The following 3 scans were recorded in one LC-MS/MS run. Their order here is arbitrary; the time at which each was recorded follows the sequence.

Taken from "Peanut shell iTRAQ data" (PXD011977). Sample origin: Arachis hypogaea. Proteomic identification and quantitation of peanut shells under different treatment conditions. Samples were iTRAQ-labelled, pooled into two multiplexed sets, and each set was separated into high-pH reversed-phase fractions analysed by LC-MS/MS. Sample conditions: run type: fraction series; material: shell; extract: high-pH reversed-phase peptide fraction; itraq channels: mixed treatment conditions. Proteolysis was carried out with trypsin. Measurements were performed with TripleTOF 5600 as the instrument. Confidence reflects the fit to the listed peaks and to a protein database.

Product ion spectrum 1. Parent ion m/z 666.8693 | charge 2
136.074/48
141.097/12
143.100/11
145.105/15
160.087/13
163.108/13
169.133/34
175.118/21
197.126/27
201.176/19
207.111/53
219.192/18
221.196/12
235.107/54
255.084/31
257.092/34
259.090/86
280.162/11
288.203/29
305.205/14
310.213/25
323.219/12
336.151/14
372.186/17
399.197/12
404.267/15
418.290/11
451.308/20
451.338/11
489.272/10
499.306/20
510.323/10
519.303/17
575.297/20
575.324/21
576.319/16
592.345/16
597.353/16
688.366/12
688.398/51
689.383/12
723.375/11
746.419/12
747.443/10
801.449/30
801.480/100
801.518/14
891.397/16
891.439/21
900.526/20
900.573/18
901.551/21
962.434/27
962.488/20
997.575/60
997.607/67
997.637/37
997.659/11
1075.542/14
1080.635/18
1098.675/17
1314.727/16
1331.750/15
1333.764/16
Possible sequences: {"YATPVLLSAEIR": "99%"}
Annotation:
136.074/48 "imm. Y"
141.097/12 "n/a"
143.100/11 "n/a"
145.105/15 "n/a"
160.087/13 "n/a"
163.108/13 "n/a"
169.133/34 "n/a"
175.118/21 "y1"
197.126/27 "n/a"
201.176/19 "n/a"
207.111/53 "a2"
219.192/18 "n/a"
221.196/12 "n/a"
235.107/54 "b2"
255.084/31 "n/a"
257.092/34 "n/a"
259.090/86 "n/a"
280.162/11 "n/a"
288.203/29 "y2"
305.205/14 "n/a"
310.213/25 "int. PVL"
323.219/12 "n/a"
336.151/14 "b3"
372.186/17 "n/a"
399.197/12 "n/a"
404.267/15 "n/a"
418.290/11 "n/a"
451.308/20 "n/a"
451.338/11 "n/a"
489.272/10 "n/a"
499.306/20 "y9++"
510.323/10 "n/a"
519.303/17 "n/a"
575.297/20 "n/a"
575.324/21 "y5"
576.319/16 "n/a"
592.345/16 "n/a"
597.353/16 "n/a"
688.366/12 "n/a"
688.398/51 "y6"
689.383/12 "n/a"
723.375/11 "n/a"
746.419/12 "n/a"
747.443/10 "n/a"
801.449/30 "n/a"
801.480/100 "y7"
801.518/14 "n/a"
891.397/16 "n/a"
891.439/21 "n/a"
900.526/20 "n/a"
900.573/18 "n/a"
901.551/21 "n/a"
962.434/27 "n/a"
962.488/20 "n/a"
997.575/60 "n/a"
997.607/67 "y9"
997.637/37 "n/a"
997.659/11 "n/a"
1075.542/14 "n/a"
1080.635/18 "y10-H2O"
1098.675/17 "n/a"
1314.727/16 "n/a"
1331.750/15 "n/a"
1333.764/16 "n/a"
RT: 25.9 min

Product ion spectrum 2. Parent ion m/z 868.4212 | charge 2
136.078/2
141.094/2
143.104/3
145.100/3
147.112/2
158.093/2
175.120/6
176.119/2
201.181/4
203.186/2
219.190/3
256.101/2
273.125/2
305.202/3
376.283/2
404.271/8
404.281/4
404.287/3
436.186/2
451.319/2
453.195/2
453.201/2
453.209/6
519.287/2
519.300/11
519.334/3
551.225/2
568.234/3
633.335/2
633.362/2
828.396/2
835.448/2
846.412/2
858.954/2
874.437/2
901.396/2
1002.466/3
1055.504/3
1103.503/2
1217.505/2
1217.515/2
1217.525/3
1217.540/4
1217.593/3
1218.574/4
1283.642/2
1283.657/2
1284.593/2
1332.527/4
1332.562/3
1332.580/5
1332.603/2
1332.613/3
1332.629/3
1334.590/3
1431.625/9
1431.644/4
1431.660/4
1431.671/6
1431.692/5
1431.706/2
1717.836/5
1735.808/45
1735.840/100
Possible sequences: {"[iTRAQ8plex]-VN[Deamidated]NTTGYIDYDR": "99%"}
Annotation:
136.078/2 "imm. Y"
141.094/2 "n/a"
143.104/3 "n/a"
145.100/3 "n/a"
147.112/2 "n/a"
158.093/2 "y1-NH3"
175.120/6 "y1"
176.119/2 "n/a"
201.181/4 "n/a"
203.186/2 "n/a"
219.190/3 "n/a"
256.101/2 "n/a"
273.125/2 "y2-NH3"
305.202/3 "n/a"
376.283/2 "a1"
404.271/8 "n/a"
404.281/4 "b1"
404.287/3 "n/a"
436.186/2 "y3-NH3"
451.319/2 "n/a"
453.195/2 "n/a"
453.201/2 "n/a"
453.209/6 "y3"
519.287/2 "n/a"
519.300/11 "b2"
519.334/3 "n/a"
551.225/2 "n/a"
568.234/3 "y4"
633.335/2 "n/a"
633.362/2 "b3"
828.396/2 "n/a"
835.448/2 "b5"
846.412/2 "n/a"
858.954/2 "n/a"
874.437/2 "n/a"
901.396/2 "y7"
1002.466/3 "y8"
1055.504/3 "n/a"
1103.503/2 "y9"
1217.505/2 "n/a"
1217.515/2 "n/a"
1217.525/3 "n/a"
1217.540/4 "y10"
1217.593/3 "n/a"
1218.574/4 "n/a"
1283.642/2 "b9"
1283.657/2 "n/a"
1284.593/2 "n/a"
1332.527/4 "n/a"
1332.562/3 "y11"
1332.580/5 "n/a"
1332.603/2 "n/a"
1332.613/3 "n/a"
1332.629/3 "n/a"
1334.590/3 "n/a"
1431.625/9 "n/a"
1431.644/4 "n/a"
1431.660/4 "n/a"
1431.671/6 "n/a"
1431.692/5 "n/a"
1431.706/2 "n/a"
1717.836/5 "n/a"
1735.808/45 "n/a"
1735.840/100 "prec"
RT: 15.1 min

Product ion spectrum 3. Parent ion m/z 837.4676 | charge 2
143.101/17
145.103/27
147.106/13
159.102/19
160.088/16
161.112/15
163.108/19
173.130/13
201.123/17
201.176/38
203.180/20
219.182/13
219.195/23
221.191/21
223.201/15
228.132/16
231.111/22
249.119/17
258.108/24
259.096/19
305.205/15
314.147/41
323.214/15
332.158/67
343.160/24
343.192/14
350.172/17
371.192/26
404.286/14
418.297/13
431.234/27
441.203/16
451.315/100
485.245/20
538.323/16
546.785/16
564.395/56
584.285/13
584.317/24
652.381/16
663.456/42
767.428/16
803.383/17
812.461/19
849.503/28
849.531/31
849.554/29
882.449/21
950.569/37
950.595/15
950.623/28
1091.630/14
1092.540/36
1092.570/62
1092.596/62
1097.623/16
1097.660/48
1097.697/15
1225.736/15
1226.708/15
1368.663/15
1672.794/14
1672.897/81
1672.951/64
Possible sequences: {"FTTVQFTGEVLK[iTRAQ8plex]": "99%"}
Annotation:
143.101/17 "n/a"
145.103/27 "n/a"
147.106/13 "n/a"
159.102/19 "n/a"
160.088/16 "n/a"
161.112/15 "n/a"
163.108/19 "n/a"
173.130/13 "n/a"
201.123/17 "n/a"
201.176/38 "n/a"
203.180/20 "n/a"
219.182/13 "n/a"
219.195/23 "n/a"
221.191/21 "n/a"
223.201/15 "n/a"
228.132/16 "n/a"
231.111/22 "b2-H2O"
249.119/17 "b2"
258.108/24 "n/a"
259.096/19 "n/a"
305.205/15 "n/a"
314.147/41 "n/a"
323.214/15 "n/a"
332.158/67 "b3-H2O"
343.160/24 "n/a"
343.192/14 "n/a"
350.172/17 "b3"
371.192/26 "n/a"
404.286/14 "n/a"
418.297/13 "n/a"
431.234/27 "b4-H2O"
441.203/16 "n/a"
451.315/100 "y1"
485.245/20 "n/a"
538.323/16 "n/a"
546.785/16 "n/a"
564.395/56 "y2"
584.285/13 "n/a"
584.317/24 "n/a"
652.381/16 "n/a"
663.456/42 "n/a"
767.428/16 "n/a"
803.383/17 "n/a"
812.461/19 "n/a"
849.503/28 "n/a"
849.531/31 "y5"
849.554/29 "n/a"
882.449/21 "b8"
950.569/37 "n/a"
950.595/15 "y6"
950.623/28 "n/a"
1091.630/14 "n/a"
1092.540/36 "b10-H2O"
1092.570/62 "n/a"
1092.596/62 "n/a"
1097.623/16 "n/a"
1097.660/48 "y7"
1097.697/15 "n/a"
1225.736/15 "n/a"
1226.708/15 "n/a"
1368.663/15 "n/a"
1672.794/14 "n/a"
1672.897/81 "n/a"
1672.951/64 "n/a"
RT: 27.1 min